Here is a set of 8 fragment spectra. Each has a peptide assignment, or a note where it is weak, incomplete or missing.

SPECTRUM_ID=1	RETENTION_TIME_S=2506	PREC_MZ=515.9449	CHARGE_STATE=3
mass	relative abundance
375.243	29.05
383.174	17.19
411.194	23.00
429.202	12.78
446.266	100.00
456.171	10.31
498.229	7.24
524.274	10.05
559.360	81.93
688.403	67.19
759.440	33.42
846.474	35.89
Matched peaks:
mz,ion
559.360,y5
688.403,y6 +E
759.440,y7 +A
846.474,y8 +S
429.202,b4
411.194,b4-H2O
524.274,b5-H2O
Call: EDALLSASAEIASLR (0.90)
Bonds covered: 5 of 14 | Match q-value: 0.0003 | Precursor neutral mass: 1544.813 Da

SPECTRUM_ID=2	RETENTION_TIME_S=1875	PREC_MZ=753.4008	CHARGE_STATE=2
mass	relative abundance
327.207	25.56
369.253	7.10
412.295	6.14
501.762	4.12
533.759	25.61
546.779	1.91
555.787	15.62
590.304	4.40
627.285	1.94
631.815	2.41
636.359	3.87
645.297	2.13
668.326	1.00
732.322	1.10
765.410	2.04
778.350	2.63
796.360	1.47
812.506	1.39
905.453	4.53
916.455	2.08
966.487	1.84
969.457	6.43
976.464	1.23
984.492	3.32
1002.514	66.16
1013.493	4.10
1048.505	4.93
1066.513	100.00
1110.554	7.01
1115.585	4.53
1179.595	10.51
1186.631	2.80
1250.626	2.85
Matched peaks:
mz,ion
636.359,y6
765.410,y7 +E
969.457,y9 +GM[Oxidation]
1066.513,y10 +P
533.759,y10++
1179.595,y11 +L
590.304,y11++
1250.626,y12 +A
327.207,b4
1002.514,y10-CH4SO
1048.505,y10-H2O
501.762,y10-CH4SO++
1186.631,y12-CH4SO
645.297,PGM[Oxidation]ETL internal
Call: IAAALPGM[Oxidation]ETLSSTK (0.90)
Bonds covered: 6 of 14 | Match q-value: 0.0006 | Precursor neutral mass: 1504.787 Da

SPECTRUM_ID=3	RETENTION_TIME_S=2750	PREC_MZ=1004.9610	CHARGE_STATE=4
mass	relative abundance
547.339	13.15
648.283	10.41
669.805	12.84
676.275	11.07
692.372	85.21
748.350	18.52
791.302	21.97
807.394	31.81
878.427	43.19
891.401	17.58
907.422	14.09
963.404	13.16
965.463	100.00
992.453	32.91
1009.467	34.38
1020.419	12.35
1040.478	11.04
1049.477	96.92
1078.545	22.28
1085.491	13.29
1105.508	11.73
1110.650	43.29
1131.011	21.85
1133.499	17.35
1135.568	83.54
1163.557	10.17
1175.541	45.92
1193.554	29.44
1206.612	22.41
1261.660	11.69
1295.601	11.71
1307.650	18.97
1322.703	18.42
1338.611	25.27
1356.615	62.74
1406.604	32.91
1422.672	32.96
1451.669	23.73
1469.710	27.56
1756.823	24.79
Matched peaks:
mz,ion
692.372,y6
807.394,y7 +D
878.427,y8 +A
965.463,y9 +S
1078.545,y10 +L
1135.568,y11 +G
1206.612,y12 +A
1307.650,y13 +T
1422.672,y14 +D
1049.477,y20++
1131.011,y21++ +Y
1009.467,b9
1193.554,b11 +PS
1356.615,b12 +Y
1469.710,b13 +L
1756.823,b16 +TGE
1040.478,y20-H2O++
891.401,b8-NH3
992.453,b9-NH3
1175.541,b11-H2O
1338.611,b12-H2O
676.275,PGDYGW internal
Call: YLGPFSENTPSYLTGEYPGDYGWDTAGLSADPETFAK (0.90)
Bonds covered: 15 of 36 | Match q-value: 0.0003 | Precursor neutral mass: 4015.815 Da

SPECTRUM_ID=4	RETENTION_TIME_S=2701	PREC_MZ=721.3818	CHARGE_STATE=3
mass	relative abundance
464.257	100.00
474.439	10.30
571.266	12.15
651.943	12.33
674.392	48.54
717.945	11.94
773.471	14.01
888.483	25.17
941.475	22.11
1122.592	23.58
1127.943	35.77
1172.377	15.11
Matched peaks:
mz,ion
464.257,y4
674.392,y6 +PI
773.471,y7 +V
888.483,y8 +D
1122.592,y10 +AY
941.475,b9
Call: WIGGEDIVAVAYDVPIPGYK (0.90)
Bonds covered: 6 of 19 | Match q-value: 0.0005 | Precursor neutral mass: 2161.124 Da

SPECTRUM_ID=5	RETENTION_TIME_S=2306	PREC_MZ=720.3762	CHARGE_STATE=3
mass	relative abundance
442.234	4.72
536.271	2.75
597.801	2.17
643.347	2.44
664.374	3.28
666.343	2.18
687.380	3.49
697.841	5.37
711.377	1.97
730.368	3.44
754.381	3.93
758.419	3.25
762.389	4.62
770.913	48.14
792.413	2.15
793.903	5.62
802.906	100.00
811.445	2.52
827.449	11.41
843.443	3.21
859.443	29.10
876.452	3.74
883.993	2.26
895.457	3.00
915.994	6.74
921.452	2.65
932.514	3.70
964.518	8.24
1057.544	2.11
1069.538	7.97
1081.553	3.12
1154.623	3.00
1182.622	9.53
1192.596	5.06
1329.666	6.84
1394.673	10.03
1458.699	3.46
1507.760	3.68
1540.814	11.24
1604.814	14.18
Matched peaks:
mz,ion
597.801,y9++
1394.673,y11 +AE
697.841,y11++
1507.760,y12 +L
754.381,y12++
1604.814,y13 +P
802.906,y13++
859.443,y14++ +I
915.994,y15++ +L
964.518,y16++ +P
643.347,y16+++
442.234,b5
1540.814,y13-CH4SO
770.913,y13-CH4SO++
793.903,y13-H2O++
827.449,y14-CH4SO++
883.993,y15-CH4SO++
Call: SGSPLIPLAEFREPEIM[Oxidation]EK (0.90)
Bonds covered: 7 of 18 | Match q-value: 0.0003 | Precursor neutral mass: 2158.107 Da

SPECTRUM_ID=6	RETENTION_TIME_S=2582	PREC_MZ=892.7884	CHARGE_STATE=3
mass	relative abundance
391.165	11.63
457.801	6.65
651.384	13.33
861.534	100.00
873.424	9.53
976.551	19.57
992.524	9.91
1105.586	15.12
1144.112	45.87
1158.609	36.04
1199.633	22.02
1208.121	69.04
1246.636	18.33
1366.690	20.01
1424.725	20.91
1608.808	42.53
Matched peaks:
mz,ion
651.384,y5
861.534,y7 +PL
976.551,y8 +D
1105.586,y9 +E
1366.690,y11 +NF
1608.808,y14 +NAG
873.424,y15++ +H
1208.121,y22++
391.165,b3 +NFE
Call: NFEGGTVILHNAGNFEDPLSLYLR (0.90)
Bonds covered: 9 of 23 | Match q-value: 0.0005 | Precursor neutral mass: 2675.343 Da

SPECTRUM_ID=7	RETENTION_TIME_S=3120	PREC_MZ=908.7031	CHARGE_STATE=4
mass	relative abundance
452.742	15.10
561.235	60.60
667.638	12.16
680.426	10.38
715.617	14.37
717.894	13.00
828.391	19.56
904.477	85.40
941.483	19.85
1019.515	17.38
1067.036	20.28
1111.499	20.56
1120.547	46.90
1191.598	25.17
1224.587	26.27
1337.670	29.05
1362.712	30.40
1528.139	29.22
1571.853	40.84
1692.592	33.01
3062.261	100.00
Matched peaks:
mz,ion
904.477,y8
452.742,y8++
1019.515,y9 +D
1120.547,y10 +T
1191.598,y11 +A
1571.853,y15
1111.499,b12
1224.587,b13 +L
1337.670,b14 +L
561.235,PGGSFD internal
Call: VAGDGPLGEAEDLLYPGGSFDPLGLATDPEAFAELK (0.60)
Precursor neutral mass: 3630.783 Da

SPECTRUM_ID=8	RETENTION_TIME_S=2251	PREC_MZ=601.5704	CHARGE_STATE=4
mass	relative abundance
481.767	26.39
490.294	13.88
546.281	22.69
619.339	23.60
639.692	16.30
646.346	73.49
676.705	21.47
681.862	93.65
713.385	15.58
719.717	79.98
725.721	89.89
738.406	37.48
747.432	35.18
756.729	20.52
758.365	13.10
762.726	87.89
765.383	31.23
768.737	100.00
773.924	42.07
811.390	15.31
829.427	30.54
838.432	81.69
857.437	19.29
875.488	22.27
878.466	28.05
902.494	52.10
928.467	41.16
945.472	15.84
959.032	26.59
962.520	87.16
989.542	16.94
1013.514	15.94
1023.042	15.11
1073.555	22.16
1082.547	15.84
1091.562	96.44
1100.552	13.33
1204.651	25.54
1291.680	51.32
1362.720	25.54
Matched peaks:
mz,ion
490.294,y4
619.339,y5 +E
747.432,y6 +K
875.488,y7 +Q
962.520,y8 +S
481.767,y8++
1091.562,y9 +E
546.281,y9++
1204.651,y10 +L
1291.680,y11 +S
646.346,y11++
1362.720,y12 +A
681.862,y12++
738.406,y13++ +L
773.924,y14++ +A
902.494,y16++ +KE
959.032,y17++ +L
639.692,y17+++
725.721,y19+++ +EE
768.737,y20+++ +E
857.437,b7
928.467,b8 +A
1073.555,y9-H2O
Call: VEEELKEALASLESQKEETIK (0.99)
Bonds covered: 15 of 20 | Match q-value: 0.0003 | Precursor neutral mass: 2402.252 Da

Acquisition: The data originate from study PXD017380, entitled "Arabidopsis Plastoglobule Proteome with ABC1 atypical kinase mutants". The material is from Arabidopsis thaliana. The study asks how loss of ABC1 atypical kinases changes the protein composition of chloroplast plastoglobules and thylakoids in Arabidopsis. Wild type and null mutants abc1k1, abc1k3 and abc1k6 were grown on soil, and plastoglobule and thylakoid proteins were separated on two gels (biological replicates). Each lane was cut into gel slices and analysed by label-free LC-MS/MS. Digest: trypsin. Instrument used: Q Exactive.